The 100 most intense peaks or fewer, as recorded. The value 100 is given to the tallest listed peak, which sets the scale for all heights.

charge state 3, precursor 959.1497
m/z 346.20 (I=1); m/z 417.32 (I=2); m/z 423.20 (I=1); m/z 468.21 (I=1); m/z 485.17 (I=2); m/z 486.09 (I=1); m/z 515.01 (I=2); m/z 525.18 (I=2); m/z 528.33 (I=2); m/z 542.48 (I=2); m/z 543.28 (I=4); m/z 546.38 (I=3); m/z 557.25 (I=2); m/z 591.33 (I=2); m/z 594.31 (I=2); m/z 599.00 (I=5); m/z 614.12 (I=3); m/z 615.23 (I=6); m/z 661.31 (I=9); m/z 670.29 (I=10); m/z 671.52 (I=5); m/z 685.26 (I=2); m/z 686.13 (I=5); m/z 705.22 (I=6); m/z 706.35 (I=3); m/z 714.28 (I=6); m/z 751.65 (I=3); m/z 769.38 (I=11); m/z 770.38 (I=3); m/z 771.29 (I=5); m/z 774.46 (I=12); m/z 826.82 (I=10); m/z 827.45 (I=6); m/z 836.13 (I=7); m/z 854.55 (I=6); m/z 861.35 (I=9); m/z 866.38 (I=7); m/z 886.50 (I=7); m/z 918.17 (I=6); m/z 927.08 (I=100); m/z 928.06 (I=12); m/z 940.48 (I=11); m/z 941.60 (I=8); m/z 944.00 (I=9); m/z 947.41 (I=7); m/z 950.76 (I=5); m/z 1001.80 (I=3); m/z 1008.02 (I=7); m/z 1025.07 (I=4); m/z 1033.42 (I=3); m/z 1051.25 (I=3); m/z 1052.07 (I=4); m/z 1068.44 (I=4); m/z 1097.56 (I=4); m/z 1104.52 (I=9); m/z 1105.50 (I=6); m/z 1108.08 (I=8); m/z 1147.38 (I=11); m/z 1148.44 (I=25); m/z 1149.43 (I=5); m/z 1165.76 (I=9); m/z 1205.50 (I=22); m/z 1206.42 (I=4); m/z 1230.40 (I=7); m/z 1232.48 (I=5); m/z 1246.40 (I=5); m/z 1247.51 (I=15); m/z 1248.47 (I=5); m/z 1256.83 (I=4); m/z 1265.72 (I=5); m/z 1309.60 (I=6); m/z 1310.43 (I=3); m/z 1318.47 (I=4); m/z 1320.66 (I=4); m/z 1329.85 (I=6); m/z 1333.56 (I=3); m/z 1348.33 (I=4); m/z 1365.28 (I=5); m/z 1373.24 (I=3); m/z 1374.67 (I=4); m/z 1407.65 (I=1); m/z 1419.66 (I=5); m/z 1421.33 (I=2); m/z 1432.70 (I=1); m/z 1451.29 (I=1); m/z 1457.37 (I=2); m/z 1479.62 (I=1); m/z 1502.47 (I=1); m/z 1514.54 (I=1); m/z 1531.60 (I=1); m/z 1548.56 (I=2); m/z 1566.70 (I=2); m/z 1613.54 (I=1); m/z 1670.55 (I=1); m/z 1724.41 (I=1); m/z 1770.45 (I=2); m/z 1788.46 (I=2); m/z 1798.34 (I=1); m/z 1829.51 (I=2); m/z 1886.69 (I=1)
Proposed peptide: GKQDIGDILQQIM[+15.9949]TITDQSLDEAQAK (prob. 99%)
PTMs: oxidation on M13 | Chemical formula: C120H203N33O46S | Monoisotopic mass: 2874.4281 Da | Precursor error: -0.3 ppm | Intensity explained: 35% | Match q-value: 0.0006 | Taxon: Homo sapiens | Observed mass: 2874.427 Da
Ion assignments: 346.20 y3, 417.32 y4, 546.38 y5, 599.00 b11 2+, 661.31 y6, 714.28 b7, 774.46 y7, 826.82 b15-H2O 2+, 827.45 b8, 836.13 b15 2+, 861.35 y8, 886.50 b16 2+, 940.48 b9, 944.00 b17 2+, 1008.02 b18 2+, 1025.07 y18 2+, 1068.44 b10, 1104.52 y10, 1105.50 y10 M+1, 1108.08 b20 2+, 1165.76 b21 2+, 1205.50 y11, 1206.42 y11 M+1, 1265.72 b23 2+, 1309.60 b12, 1310.43 b12 M+1, 1320.66 b24-H2O 2+, 1329.85 b24 2+, 1365.28 b25 2+, 1419.66 y13, 1566.70 y14

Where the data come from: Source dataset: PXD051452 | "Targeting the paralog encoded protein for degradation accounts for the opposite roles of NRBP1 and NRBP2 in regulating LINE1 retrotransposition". Taxonomy: Homo sapiens. Experimental condition: strain: MCF-7; material: cells; extract: immunoprecipitate, in-gel trypsin digest. Protein cleavage by trypsin. Expect fragment mass errors of up to 0.5 m/z.